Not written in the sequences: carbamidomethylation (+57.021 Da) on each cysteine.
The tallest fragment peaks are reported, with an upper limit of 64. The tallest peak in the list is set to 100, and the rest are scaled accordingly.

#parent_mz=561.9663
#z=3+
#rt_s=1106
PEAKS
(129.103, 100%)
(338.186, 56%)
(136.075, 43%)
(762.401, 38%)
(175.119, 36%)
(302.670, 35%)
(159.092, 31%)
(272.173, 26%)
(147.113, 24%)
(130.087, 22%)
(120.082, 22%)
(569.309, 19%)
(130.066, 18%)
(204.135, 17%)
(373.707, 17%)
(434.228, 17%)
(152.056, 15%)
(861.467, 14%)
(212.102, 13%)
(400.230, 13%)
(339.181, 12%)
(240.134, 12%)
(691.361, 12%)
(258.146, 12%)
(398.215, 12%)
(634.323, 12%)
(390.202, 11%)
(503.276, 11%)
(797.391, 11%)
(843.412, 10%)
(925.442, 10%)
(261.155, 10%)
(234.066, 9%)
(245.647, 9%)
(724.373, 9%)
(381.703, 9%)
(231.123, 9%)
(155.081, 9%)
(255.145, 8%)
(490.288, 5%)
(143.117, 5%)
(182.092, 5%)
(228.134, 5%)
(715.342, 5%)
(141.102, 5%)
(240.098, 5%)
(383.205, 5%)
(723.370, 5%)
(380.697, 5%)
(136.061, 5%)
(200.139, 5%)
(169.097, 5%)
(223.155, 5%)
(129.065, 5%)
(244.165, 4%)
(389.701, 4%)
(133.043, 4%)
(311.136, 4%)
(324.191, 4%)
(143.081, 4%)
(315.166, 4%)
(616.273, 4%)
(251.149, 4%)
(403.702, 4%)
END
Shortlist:
* (carb)-KHINTWVAEKTEGK	good
Modifications: carbamylation on the N-terminus
Precursor error: +1.8 ppm
Explained intensity: 33%
Source protein: Serpin B6 (SERPINB6, P35237)
Residues: 132-145
Taxon: Homo sapiens
Observed mass: 1682.877 Da
Order not shown by the fragments: K1-W6, E9-K10, T11-E12
Assigned peaks:
ion	m/z
y1-H2O	129.103
y7	762.401
imm W	159.092
y1	147.113
y1-NH3	130.087
y2	204.135
y4	434.228
y8	861.467
y6	691.361
y7^2+	381.703
y3-H2O	315.166
b6-NH3^2+	403.702

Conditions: The biological source of the sample is Homo sapiens. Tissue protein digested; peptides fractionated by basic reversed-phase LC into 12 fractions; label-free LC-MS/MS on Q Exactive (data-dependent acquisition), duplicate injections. Recorded for this sample: material: lung tissue; clinical group: adjacent non-tumor lung; method: label-free LC-MS/MS, Q Exactive, basic reversed-phase fractionation; fraction: bRPLC fraction 04. Protease for the digest: trypsin. How were the ions fragmented? By HCD.